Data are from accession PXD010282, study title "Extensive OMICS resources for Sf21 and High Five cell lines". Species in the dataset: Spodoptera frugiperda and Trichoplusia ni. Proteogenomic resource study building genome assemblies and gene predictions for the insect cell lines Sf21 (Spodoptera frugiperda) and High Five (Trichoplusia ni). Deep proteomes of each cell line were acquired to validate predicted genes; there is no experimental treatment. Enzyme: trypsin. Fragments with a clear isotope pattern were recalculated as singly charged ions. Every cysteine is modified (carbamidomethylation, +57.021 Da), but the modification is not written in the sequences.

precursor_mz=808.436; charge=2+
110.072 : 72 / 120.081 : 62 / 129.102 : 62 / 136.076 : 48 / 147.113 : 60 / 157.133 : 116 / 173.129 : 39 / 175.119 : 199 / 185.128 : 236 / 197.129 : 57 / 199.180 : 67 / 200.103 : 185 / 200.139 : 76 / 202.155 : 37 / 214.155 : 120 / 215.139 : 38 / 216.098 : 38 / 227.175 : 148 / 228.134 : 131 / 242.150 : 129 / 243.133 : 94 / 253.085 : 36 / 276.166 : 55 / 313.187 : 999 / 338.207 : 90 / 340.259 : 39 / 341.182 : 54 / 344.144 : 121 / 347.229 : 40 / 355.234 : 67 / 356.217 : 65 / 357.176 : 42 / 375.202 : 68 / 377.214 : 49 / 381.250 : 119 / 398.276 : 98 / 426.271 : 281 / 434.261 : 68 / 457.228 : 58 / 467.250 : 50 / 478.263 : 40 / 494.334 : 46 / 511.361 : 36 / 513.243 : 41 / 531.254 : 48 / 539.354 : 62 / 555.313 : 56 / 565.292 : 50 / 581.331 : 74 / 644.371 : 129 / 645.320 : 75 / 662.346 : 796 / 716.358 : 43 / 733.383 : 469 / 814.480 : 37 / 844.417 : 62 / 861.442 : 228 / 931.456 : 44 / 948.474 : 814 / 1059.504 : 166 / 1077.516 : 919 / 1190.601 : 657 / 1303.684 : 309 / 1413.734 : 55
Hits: {"LAQLLESQAPSTTTR": 0.99}
Modifications: none
Chemical formula: C68H118N20O25
Calculated monoisotopic mass: 1614.8577 Da
Matched intensity: 82%
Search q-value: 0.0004
Observed mass: 1614.857 Da
Peaks accounted for: 157.133 a2; 175.119 y1; 185.128 b2; 199.180 LL-CO internal; 200.103 AQ internal; 214.155 QL-CO internal; 215.139 LE-CO internal; 216.098 SQ internal; 227.175 LL internal; 242.150 QL internal; 243.133 LE internal; 276.166 y2; 313.187 b3; 338.207 LLE-H2O internal; 355.234 QLL internal; 356.217 LLE internal; 357.176 APST internal; 377.214 y3; 398.276 a4; 426.271 b4; 478.263 y4; 511.361 a5; 539.354 b5; 565.292 y5; 645.320 y6-NH3; 662.346 y6; 716.358 y7-NH3; 733.383 y7; 844.417 y8-NH3; 861.442 y8; 931.456 y9-NH3; 948.474 y9; 1059.504 y10-H2O; 1077.516 y10; 1190.601 y11; 1303.684 y12; 1413.734 y13-H2O